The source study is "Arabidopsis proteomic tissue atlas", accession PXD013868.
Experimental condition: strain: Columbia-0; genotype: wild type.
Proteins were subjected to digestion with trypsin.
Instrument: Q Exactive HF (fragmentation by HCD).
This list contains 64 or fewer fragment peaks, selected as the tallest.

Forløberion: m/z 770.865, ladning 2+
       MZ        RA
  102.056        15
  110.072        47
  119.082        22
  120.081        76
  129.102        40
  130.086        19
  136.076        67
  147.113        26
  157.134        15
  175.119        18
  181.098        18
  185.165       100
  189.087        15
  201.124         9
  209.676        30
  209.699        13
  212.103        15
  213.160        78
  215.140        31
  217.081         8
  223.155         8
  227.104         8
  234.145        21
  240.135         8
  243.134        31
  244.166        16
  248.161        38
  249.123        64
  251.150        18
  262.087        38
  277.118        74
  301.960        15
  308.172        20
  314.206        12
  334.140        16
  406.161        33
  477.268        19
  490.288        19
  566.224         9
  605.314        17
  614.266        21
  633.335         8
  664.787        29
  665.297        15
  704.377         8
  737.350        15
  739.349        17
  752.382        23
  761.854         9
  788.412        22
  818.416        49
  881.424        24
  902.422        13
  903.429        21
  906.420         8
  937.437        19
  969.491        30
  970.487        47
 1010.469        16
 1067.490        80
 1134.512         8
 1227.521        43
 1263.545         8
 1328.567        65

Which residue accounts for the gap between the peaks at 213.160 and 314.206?
The difference is 101.046, which corresponds to threonine (T), residue mass 101.048.

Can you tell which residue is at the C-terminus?
Lysine (K).

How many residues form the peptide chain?
Peptide length = 13 residues.

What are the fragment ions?
147.113 y1 +K | 248.161 y2 +T | 490.288 y4 +LE | 605.314 y5 +D | 752.382 y6 +F | 881.424 y7 +E | 1010.469 y8 +E | 1067.490 y9 +G | 1227.521 y10 +C(+57.02) | 614.266 y10^2+ | 1328.567 y11 +T | 664.787 y11^2+ | 213.160 b2 +VL | 314.206 b3 +T | 129.102 y1-H2O | 130.086 y1-NH3 | 185.165 a2 | 761.854 p-H2O^2+ | 406.161 internal EEF | 102.056 Imm-E | 120.081 Imm-F

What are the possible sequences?
VLTC(+57.02)GEEFDLETK (confidence 99%)